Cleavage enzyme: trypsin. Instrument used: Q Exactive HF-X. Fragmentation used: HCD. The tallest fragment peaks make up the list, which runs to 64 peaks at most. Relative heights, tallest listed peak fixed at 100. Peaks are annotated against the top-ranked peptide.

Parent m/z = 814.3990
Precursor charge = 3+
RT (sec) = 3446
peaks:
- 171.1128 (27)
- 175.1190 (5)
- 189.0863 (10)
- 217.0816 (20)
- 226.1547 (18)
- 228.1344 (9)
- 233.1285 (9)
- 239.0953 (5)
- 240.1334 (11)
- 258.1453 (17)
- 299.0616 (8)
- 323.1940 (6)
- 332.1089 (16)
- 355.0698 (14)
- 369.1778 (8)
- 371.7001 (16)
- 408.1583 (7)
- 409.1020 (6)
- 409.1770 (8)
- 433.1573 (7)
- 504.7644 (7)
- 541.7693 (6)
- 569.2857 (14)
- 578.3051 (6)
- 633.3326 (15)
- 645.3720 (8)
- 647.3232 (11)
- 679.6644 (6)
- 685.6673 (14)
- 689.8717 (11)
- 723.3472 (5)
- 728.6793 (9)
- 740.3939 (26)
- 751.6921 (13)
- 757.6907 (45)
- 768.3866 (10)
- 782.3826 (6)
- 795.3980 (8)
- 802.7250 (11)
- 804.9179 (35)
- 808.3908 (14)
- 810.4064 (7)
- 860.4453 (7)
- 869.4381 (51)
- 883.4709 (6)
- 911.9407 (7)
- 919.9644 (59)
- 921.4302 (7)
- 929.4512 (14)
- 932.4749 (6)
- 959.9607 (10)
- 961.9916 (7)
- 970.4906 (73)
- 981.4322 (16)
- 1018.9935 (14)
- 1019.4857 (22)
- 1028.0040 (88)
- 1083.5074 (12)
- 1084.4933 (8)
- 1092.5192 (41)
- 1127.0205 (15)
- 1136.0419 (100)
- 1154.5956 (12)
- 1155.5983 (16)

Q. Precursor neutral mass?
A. 2440.175 Da, the result of (m/z minus 1.00728) times 3.

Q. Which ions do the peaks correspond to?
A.
y1 +R: 175.12
y6: 645.37
y6^2+: 323.19
y9^2+ +SFE: 504.76
y10^2+ +E: 569.29
y11^2+ +K: 633.33
y12^2+ +L: 689.87
y13^2+ +T: 740.39
y14^2+ +E: 804.92
y15^2+ +E: 869.44
y16^2+ +T: 919.96
y17^2+ +T: 970.49
y18^2+ +D: 1028.00
y19^2+ +E: 1092.52
y20^2+ +S: 1136.04
y20^3+: 757.69
b2 +GL: 171.11
b3 +S: 258.15
y15-H2O^2+: 860.45
y18-H2O^2+: 1018.99
y18-NH3^2+: 1019.49
y19-H2O^2+: 1083.51
y20-H2O^2+: 1127.02
b3-H2O: 240.13
b4-H2O: 369.18
parent-H2O^3+: 808.39
int SE-CO: 189.09
int SE: 217.08
int SED: 332.11
int SEDT: 433.16

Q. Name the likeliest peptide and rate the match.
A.
* GLSEDTTEETLKESFEGSVRAR, probability 99%